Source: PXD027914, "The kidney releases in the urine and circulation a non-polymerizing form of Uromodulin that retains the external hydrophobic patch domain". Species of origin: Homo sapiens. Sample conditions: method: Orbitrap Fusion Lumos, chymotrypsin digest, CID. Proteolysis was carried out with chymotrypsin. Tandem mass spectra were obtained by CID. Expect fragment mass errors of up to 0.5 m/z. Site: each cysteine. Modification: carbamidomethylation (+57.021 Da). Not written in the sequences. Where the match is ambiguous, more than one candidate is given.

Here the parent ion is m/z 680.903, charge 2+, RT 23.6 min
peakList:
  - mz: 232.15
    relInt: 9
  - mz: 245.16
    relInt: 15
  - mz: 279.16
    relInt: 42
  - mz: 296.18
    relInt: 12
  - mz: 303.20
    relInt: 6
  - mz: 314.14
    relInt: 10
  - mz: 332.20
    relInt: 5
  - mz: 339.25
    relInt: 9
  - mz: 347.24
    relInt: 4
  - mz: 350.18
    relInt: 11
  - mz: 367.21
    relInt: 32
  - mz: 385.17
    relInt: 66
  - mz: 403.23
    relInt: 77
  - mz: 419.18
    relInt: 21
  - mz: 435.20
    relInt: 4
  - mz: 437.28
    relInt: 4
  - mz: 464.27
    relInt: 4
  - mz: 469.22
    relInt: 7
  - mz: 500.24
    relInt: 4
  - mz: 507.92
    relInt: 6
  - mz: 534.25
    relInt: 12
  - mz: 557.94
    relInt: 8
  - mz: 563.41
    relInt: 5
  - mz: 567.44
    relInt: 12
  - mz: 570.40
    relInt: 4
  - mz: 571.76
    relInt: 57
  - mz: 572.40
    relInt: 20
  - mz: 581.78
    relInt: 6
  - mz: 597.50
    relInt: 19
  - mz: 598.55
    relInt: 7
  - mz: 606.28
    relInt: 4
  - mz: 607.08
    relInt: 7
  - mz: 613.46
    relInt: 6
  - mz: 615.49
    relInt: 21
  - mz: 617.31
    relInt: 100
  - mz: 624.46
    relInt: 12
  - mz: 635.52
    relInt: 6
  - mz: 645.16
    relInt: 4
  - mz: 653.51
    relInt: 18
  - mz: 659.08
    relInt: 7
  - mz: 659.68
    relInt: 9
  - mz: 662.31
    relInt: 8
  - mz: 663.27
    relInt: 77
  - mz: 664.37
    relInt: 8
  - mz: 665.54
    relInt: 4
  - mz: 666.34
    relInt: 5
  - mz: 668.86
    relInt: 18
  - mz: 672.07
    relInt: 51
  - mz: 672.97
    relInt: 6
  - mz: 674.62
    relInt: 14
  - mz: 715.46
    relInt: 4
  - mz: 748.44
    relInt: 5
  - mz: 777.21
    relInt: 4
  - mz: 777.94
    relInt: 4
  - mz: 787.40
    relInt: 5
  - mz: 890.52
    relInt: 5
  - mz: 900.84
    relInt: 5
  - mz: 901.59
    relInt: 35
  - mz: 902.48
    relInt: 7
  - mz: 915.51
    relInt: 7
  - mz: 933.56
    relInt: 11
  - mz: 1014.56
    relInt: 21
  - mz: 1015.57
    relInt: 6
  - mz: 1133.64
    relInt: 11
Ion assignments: 347.24 y(3), 748.44 y(6), 933.56 y(8), 1133.64 y(10), 567.44 y(10)(2+), 617.31 y(11)(2+), 613.46 b(6), 901.59 b(8), 1014.56 b(9), 571.76 b(10)(2+), 615.49 b(11)(2+), 570.40 y(5)-H2O, 915.51 y(8)-H2O, 672.07 prec-H2O(2+), 902.48 b(8)+i, 1015.57 b(9)+i
Candidate peptides:
1) KVSLGKCQLKSL [99%]
Modified residues: only the fixed ones
Intensity explained: 35%
Backbone bonds with an ion: 8 of 11
Source protein: Uromodulin (UMOD, P07911)
Position in protein: 341-352
Protein's organism: Homo sapiens
Peptide ends: one end was not made by the enzyme